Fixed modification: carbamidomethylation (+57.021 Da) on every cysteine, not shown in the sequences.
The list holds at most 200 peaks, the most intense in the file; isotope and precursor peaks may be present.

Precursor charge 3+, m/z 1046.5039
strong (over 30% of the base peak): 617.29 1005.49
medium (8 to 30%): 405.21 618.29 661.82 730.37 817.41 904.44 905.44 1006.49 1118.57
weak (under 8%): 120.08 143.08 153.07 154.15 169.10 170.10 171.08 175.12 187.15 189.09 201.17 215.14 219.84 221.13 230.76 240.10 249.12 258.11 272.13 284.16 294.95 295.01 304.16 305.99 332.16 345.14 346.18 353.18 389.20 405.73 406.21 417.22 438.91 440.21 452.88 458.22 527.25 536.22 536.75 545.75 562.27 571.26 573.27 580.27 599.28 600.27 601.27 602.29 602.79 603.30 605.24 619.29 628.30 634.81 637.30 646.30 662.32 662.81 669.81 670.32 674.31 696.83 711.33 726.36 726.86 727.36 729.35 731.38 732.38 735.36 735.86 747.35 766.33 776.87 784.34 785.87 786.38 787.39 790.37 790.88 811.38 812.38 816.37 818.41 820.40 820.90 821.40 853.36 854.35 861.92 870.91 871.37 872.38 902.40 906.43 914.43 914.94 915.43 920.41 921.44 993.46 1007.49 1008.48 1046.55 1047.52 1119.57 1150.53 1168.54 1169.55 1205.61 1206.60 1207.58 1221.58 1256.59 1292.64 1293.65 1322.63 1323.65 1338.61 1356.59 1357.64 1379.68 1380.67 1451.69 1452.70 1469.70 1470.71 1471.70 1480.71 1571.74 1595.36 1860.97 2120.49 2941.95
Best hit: TFPAYGM[+15.9949]SPSLSTITSTSSSITSSIPDTER 99%
Modifications: oxidation on M7
Monoisotopic mass: 3136.4758 Da
Intensity explained: 71%
Bond coverage: 22 of 29
Source protein: Segment polarity protein dishevelled homolog DVL-3 (DVL3, Q92997)
Residues: 371-400
Residues the ladder does not order: T1-F2, P9-L11, S12-I14, T15-S16, P26-D27
Marked peaks:
617.29  y(5)+
1005.49  y(9)+
618.29  y(5)+ M+1
904.44  y(8)+
1006.49  y(9)+ M+1
730.37  y(6)+
817.41  y(7)+
405.21  y(3)+
905.44  y(8)+ M+1
1118.57  y(10)+
1119.57  y(10)+ M+1
619.29  y(5)+ M+2
1205.61  y(11)+
818.41  y(7)+ M+1
221.13  a(2)+
871.37  b(8)+
731.38  y(6)+ M+1
1007.49  y(9)+ M+2
1293.65  y(12)+ M+1
175.12  y(1)+
1379.68  y(13)+
1469.70  b(14)+
1292.64  y(12)+
417.22  b(4)+
784.34  b(7)+
1168.54  b(11)+
169.10  int(PA)
249.12  b(2)+
600.27  y(5)-NH3+
332.16  int(PAY)
1380.67  y(13)+ M+1
1470.71  b(14)+ M+1
1338.61  b(13)-H2O+
580.27  b(5)+
1452.70  b(14)-H2O+ M+1
1008.48  y(9)+ M+3
1471.70  b(14)+ M+2
171.08  int(ST-H2O)
304.16  y(2)+
1480.71  y(14)+
562.27  b(5)-H2O+
1451.69  b(14)-H2O+
1150.53  b(11)-H2O+
1169.55  b(11)+ M+1
637.30  b(6)+
536.22  int(PAYGM[+15.9949])
406.21  y(3)+ M+1
346.18  b(3)+
853.36  b(8)-H2O+
272.13  int(SPS)
215.14  int(TI)
599.28  y(5)-H2O+
601.27  y(5)-NH3+ M+1
189.09  int(ST)
187.15  int(TI-CO)
170.10  int(PA) M+1
120.08  immonium F

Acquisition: Origin (species): Homo sapiens. Precursors were fragmented using HCD.